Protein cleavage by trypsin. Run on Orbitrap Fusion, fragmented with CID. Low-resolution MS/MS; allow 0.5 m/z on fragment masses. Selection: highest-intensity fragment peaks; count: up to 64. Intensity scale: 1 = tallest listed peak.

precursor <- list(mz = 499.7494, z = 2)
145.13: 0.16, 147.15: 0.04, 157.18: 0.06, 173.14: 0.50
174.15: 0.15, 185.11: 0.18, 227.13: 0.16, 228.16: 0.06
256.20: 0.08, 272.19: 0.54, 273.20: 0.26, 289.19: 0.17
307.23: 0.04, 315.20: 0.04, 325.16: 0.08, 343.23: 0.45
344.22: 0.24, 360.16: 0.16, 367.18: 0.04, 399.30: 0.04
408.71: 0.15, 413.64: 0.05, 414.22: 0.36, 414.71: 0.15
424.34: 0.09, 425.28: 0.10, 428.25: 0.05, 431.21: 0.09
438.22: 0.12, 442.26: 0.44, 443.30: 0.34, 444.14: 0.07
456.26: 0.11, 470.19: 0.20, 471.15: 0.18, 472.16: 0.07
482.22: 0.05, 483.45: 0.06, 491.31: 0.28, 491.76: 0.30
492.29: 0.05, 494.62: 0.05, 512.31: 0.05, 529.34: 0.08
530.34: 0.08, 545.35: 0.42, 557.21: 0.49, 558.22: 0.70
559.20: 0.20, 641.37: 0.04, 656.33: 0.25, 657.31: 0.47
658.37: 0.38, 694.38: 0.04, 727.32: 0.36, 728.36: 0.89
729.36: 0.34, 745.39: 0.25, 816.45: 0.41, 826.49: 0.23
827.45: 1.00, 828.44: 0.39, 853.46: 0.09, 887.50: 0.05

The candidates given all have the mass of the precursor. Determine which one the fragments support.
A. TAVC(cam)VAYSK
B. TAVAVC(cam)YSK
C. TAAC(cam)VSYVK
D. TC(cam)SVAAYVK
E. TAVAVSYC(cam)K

Option E. Matched b and y ions stand at 6 for A, 10 for B, 4 for C, 1 for D and 13 for E.

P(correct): 0.99
Identified fragments:
y1	147.15
y2	307.23
y3	470.19
y4	557.21
y5	656.33
y6	727.32
y7	826.49
y7++	413.64
b2	173.14
b3	272.19
b4	343.23
b5	442.26
b6	529.34
y2-H2O	289.19
b4-H2O	325.16
b5-H2O	424.34
b6-NH3	512.31
a2	145.13
a4	315.20